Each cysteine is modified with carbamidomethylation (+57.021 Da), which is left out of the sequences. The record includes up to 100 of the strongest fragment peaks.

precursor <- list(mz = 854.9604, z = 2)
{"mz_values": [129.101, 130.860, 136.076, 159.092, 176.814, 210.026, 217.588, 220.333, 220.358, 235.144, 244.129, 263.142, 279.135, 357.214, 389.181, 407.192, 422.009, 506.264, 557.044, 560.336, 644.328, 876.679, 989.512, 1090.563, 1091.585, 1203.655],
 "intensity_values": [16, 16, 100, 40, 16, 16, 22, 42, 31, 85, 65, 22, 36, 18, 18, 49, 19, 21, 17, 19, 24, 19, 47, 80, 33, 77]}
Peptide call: VYSGVLTSGDAVLNSVK
Confidence in the match: 0.90
Modified residues: none
Molecular formula: C75H125N19O26
Calculated monoisotopic mass: 1707.9043 Da
Precursor error: +1.1 ppm
Share of listed intensity explained: 65%
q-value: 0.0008
Measured neutral mass: 1707.906 Da
Residues whose order the peaks leave open: V1-Y2, S3-G4, S8-V12, L13-K17
Peak labels: y5 560.336, y10 989.512, y11 1090.563, y12 1203.655, b2 263.142, b4 407.192, b5 506.264, y1-H2O 129.101, b4-H2O 389.181, a2 235.144, internal-SGV 244.129, internal-SGVL 357.214, imm(Y) 136.076

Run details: Proteins were proteolysed with trypsin. For these measurements the instrument was Orbitrap Fusion. These are deconvoluted peaks, so an ion of higher charge, the precursor included, can appear at its 1+ m/z.